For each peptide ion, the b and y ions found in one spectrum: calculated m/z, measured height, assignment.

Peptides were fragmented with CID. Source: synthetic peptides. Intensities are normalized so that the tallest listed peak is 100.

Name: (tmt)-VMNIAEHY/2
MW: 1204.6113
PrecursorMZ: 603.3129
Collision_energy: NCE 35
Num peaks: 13
319.1401 24 y2
329.2386 2 b1
448.1827 7 y3
460.2791 2 b2
512.7760 100 b7^2
519.2198 3 y4
574.3220 6 b3
632.3038 1 y5
687.4061 16 b4
758.4432 26 b5
877.3873 3 y7
887.4858 97 b6
1024.5447 1 b7

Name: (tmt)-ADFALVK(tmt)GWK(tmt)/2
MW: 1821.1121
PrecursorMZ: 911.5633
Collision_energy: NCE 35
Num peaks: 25
301.2073 7 b1
376.2757 22 y1
416.2343 58 b2
538.3550 6 y5^2
562.3550 14 y2
563.3027 22 b3
594.8971 8 y6^2
602.3787 10 b7^2
619.3765 55 y3
630.4156 14 y7^2
634.3398 35 b4
703.9498 100 y8^2
723.9291 13 b9^2
747.4238 48 b5
761.4633 20 y9^2
846.4922 39 b6
976.6344 64 y4
1075.7029 37 y5
1188.7869 29 y6
1203.7501 42 b7
1259.8240 22 y7
1260.7716 23 b8
1406.8925 57 y8
1446.8510 20 b9
1521.9193 15 y9

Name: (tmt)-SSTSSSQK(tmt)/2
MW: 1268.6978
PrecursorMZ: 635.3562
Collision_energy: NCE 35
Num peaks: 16
317.2022 37 b1
376.2757 73 y1
404.2343 28 b2
433.7427 1 y6^2
477.2587 19 y7^2
504.3343 37 y2
505.2820 38 b3
591.3663 56 y3
592.3140 68 b4
678.3984 62 y4
679.3460 50 b5
765.4304 100 y5
766.3781 29 b6
866.4781 55 y6
894.4366 58 b7
953.5101 86 y7

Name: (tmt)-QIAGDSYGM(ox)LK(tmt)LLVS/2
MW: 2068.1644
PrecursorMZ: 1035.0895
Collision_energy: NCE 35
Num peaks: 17
358.2288 10 b1
471.3128 14 b2
542.3500 14 b3
599.3714 5 b4
714.3984 67 b5
788.5443 43 y5
801.4304 5 b6
819.9499 29 b11^2
876.4919 43 b12^2
901.6284 100 y6
933.0340 62 b13^2
964.4937 10 b7
982.5682 76 b14^2
1105.6852 5 y8
1355.7806 24 y10
1527.8290 5 y12
1598.8661 5 y13

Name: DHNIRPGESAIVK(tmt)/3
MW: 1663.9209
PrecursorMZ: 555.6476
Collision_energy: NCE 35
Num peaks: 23
238.1757 1 y2^2
253.0931 19 b2
294.7177 2 y3^2
367.1360 4 b3
376.2757 38 y1
460.2227 5 b8^2
475.3441 73 y2
480.2201 3 b4
503.7387 9 b9^2
515.3107 11 y8^2
539.2573 33 b10^2
588.4282 24 y3
593.3613 17 y9^2
595.7993 45 b11^2
636.3212 15 b5
645.3335 18 b12^2
649.9033 27 y10^2
659.4653 5 y4
706.9248 100 y11^2
746.4974 5 y5
919.4380 1 b8
1077.5072 6 b10
1190.5913 1 b11

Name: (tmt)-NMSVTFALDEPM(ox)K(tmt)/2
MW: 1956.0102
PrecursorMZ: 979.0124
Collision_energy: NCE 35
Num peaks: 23
344.2131 9 b1
376.2757 15 y1
475.2536 11 b2
489.2624 1 y6^2
523.3112 1 y2
562.2856 21 b3
620.3639 30 y3
661.3541 27 b4
749.4065 38 y4
762.4017 23 b5
864.4334 15 y5
909.4702 26 b6
980.5073 13 b7
1048.5546 13 y7
1093.5913 23 b8
1195.6230 9 y8
1208.6183 100 b9
1296.6707 15 y9
1337.6609 46 b10
1395.7391 3 y10
1482.7711 5 y11
1581.7490 3 b12
1613.8116 4 y12

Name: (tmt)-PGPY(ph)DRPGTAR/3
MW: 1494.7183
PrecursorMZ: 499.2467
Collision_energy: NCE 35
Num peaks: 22
175.1190 13 y1
246.1561 3 y2
251.1426 7 y5^2
327.2230 4 b1
329.1932 100 y6^2
347.2037 5 y3
384.2444 24 b2
386.7067 5 y7^2
404.2252 11 y4
481.2972 28 b3
501.2780 4 y5
508.2215 2 y8^2
546.7575 2 b7^2
556.7479 7 y9^2
575.2682 6 b8^2
585.2586 21 y10^2
625.7921 12 b9^2
657.3791 5 y6
661.3106 40 b10^2
724.3268 8 b4
772.4060 1 y7
839.3538 45 b5

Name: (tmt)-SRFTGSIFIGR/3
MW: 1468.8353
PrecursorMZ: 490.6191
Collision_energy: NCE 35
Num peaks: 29
173.1159 5 y3^2
175.1190 41 y1
232.1404 10 y2
237.1553 15 b2^2
246.6501 5 y4^2
303.1921 2 y5^2
310.6895 2 b3^2
317.2022 5 b1
345.2245 29 y3
346.7081 10 y6^2
361.2133 10 b4^2
375.2189 15 y7^2
389.7241 10 b5^2
425.7427 2 y8^2
433.2401 34 b6^2
473.3033 100 b2
499.2769 5 y9^2
563.3163 90 b8^2
577.3275 37 y10^2
605.3770 37 y5
620.3718 66 b3
648.3691 95 b10^2
692.4090 15 y6
721.4194 5 b4
749.4304 15 y7
778.4409 2 b5
850.4781 2 y8
997.5466 5 y9
1125.6254 5 b8